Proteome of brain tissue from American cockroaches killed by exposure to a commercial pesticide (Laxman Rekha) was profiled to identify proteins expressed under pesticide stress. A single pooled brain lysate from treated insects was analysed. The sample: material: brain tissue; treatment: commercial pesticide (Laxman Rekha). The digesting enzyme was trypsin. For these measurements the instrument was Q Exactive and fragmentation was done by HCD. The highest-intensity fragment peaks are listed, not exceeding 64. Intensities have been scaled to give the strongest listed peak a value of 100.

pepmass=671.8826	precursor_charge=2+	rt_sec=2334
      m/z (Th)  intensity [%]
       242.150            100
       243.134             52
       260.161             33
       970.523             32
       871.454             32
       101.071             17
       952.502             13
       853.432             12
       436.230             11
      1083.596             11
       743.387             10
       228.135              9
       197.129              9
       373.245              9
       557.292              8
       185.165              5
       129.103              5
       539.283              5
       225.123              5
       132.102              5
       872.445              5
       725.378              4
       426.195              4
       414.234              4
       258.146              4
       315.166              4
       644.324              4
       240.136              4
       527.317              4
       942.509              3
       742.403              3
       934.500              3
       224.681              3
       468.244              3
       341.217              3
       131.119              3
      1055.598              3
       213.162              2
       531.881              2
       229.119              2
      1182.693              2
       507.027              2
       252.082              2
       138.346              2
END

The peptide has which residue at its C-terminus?
Leucine or isoleucine (L/I)

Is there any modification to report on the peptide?
None to report.

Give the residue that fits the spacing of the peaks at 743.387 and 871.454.
The spacing of 128.067 matches glutamine (Q), whose residue mass is 128.059.

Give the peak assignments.
132.10 y1 +L | 260.16 y2 +Q | 373.25 y3 +I | 258.15 b2 +EK | 557.29 b5 +ADL | 644.32 b6 +S | 743.39 b7 +V | 871.45 b8 +Q | 436.23 b8^2 | 970.52 b9 +V | 1083.60 b10 +I | 242.15 y2-H2O | 243.13 y2-NH3 | 240.14 b2-H2O | 426.20 b4-H2O | 539.28 b5-H2O | 725.38 b7-H2O | 853.43 b8-H2O | 952.50 b9-H2O | 185.17 internal VI-CO | 213.16 internal VI | 228.14 internal VQ | 229.12 internal DL | 315.17 internal KAD | 341.22 internal QVI | 414.23 internal SVQV | 101.07 immonium Q

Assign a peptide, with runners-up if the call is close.
1) EKADLSVQVIQL (almost certain)